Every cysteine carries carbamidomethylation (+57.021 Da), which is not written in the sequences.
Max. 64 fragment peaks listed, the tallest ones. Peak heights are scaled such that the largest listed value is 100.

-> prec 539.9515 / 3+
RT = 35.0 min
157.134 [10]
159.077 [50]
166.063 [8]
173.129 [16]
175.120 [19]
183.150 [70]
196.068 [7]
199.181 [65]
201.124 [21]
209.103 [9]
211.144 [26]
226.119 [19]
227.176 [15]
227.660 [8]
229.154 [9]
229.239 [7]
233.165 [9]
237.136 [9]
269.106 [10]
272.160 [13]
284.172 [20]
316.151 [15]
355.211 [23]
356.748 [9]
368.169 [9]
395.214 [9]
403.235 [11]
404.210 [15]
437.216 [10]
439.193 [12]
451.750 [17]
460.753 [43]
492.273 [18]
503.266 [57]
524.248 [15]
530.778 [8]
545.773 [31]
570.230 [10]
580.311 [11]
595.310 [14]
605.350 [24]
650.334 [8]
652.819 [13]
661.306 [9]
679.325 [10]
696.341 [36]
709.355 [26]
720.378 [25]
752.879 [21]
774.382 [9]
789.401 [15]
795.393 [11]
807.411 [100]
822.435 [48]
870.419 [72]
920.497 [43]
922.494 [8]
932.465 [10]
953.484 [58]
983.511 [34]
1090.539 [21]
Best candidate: ILSDVHMLEELYR
Probability correct: 99%
Alternatives: none in contention
Modified residues: none; Order not fixed by the main ion series: E10-Y12
Ion assignments: a2 (199.18), y7 (953.48), y6 (822.44), y11 2+ (696.34), y8 2+ (545.77), y5 (709.36), y8 (1090.54), y12 2+ (752.88), y1 (175.12), b2 (227.18), int(LSD) (316.15), y9 2+ (595.31), y10 2+ (652.82), int(SDVH) (439.19), y4 (580.31)

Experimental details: Protease: trypsin. Fragmentation | HCD.